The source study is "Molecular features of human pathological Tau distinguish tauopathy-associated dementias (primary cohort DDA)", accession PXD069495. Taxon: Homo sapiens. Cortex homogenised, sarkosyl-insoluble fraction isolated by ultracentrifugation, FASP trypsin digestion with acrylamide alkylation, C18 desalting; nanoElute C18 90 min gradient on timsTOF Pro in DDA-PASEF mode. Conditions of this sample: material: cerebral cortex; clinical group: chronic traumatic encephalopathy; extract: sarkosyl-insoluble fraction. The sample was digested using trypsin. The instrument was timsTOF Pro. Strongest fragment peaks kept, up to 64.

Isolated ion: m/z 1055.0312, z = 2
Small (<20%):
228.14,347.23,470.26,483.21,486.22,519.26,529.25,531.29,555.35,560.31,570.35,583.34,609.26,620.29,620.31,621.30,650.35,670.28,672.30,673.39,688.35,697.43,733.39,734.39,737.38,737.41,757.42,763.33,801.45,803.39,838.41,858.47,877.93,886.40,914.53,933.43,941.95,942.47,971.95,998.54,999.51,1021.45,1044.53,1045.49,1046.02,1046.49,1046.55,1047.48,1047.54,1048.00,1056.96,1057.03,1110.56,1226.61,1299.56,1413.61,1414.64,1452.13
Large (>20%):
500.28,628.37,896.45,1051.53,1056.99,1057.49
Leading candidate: ILGADLIFAC[+47.9847]GETEKPEVR
P(correct): 0.90
Chemical formula: C91H149N23O32S
Calculated monoisotopic mass: 2108.0460 Da
Cleavages seen: 11 of 18
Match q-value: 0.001
Protein: Microtubule-actin cross-linking factor 1, isoforms 6/7 (MACF1, O94854)
Protein's organism: Homo sapiens
Order not fixed by the main ion series: G3-A4, F8-A9, G11-E12, P16-R19
Labelled peaks:
500.28  y_4
628.37  y_5
757.42  y_6
858.47  y_7
1044.53  y_9
1413.61  y_12
877.93  y_15^2
941.95  y_17^2
470.26  b_5
583.34  b_6
914.53  b_9
933.43  y_17-NH3^2
555.35  a_6
1046.02  prec-H2O^2